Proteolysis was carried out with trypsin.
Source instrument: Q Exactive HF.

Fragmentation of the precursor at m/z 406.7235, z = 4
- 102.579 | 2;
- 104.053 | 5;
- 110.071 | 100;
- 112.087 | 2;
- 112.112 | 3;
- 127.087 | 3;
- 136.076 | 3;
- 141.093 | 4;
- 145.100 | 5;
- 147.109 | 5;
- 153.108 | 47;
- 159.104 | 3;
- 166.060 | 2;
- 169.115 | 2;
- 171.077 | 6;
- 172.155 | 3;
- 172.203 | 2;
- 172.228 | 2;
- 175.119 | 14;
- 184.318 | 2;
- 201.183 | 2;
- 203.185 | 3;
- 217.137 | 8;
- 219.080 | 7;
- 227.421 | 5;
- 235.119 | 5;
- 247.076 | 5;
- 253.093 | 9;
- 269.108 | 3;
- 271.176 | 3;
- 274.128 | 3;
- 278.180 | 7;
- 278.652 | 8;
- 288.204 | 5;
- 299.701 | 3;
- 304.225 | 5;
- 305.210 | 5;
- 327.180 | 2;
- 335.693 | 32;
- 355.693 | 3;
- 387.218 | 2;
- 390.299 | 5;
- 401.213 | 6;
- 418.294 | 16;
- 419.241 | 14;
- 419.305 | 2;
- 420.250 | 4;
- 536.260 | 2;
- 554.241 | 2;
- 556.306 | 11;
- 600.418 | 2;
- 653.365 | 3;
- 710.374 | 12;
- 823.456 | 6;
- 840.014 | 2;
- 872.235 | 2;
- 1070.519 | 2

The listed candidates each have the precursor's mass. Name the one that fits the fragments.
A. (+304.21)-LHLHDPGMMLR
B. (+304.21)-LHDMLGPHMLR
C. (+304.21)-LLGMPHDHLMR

(+304.21)-LHDMLGPHMLR (B). Matched b and y ions stand at 5 for A, 13 for B and 5 for C.

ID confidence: 0.99
What each peak is:
- 175.119: y1
- 288.204: y2
- 419.241: y3
- 556.306: y4
- 278.652: y4²⁺
- 327.180: y5²⁺
- 710.374: y6
- 355.693: y6²⁺
- 823.456: y7
- 418.294: b1
- 278.180: b2²⁺
- 335.693: b3²⁺
- 401.213: b4²⁺
- 271.176: y2-NH3
- 390.299: a1
- 219.080: internal DM-CO
- 235.119: internal PH
- 247.076: internal DM
- 253.093: internal HD
- 269.108: internal HM
- 104.053: immonium M
- 110.071: immonium H
- 112.087: immonium R-NH3
- 305.210: tag ion